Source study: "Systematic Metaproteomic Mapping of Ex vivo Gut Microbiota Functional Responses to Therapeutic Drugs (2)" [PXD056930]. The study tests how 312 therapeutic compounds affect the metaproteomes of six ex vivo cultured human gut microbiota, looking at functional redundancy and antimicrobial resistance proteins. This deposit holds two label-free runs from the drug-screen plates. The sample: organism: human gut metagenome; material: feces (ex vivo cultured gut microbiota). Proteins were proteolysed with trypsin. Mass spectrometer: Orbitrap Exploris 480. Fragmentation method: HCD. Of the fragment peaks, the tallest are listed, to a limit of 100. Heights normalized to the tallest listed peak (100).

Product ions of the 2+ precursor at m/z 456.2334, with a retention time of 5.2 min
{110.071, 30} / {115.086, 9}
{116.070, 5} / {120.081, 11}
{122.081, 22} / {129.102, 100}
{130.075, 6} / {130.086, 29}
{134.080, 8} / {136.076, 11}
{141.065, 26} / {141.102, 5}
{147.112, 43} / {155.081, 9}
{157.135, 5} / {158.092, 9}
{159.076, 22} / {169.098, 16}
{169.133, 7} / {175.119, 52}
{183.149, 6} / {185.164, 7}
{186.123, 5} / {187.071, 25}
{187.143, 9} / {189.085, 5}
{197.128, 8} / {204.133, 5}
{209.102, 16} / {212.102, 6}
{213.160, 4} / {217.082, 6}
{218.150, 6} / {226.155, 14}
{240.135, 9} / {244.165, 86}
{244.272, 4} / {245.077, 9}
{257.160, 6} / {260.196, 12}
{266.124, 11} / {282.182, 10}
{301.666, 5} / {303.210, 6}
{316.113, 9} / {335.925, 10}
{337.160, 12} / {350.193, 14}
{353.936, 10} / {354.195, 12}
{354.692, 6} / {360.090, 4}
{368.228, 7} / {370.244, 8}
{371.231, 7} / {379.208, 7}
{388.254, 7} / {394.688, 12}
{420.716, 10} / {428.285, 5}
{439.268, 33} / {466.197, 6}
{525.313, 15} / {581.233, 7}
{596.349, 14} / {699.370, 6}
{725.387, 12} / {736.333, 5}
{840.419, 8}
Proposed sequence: ADEAHQLK
How sure: 99%
PTMs: none | Chemical formula: C38H62N12O14 | Precursor mass error: +1.5 ppm | Bonds covered: 7 of 7
Ion assignments:
110.071,Imm-H
129.102,y1-H2O
130.086,y1-NH3
147.112,y1
159.076,a2
187.071,b2
260.196,y2
316.113,b3
337.160,int(AHQ)
354.195,y6-H2O++
370.244,y3-H2O
371.231,y3-NH3
379.208,int(HQL)
388.254,y3
420.716,y7++
525.313,y4
596.349,y5
725.387,y6
840.419,y7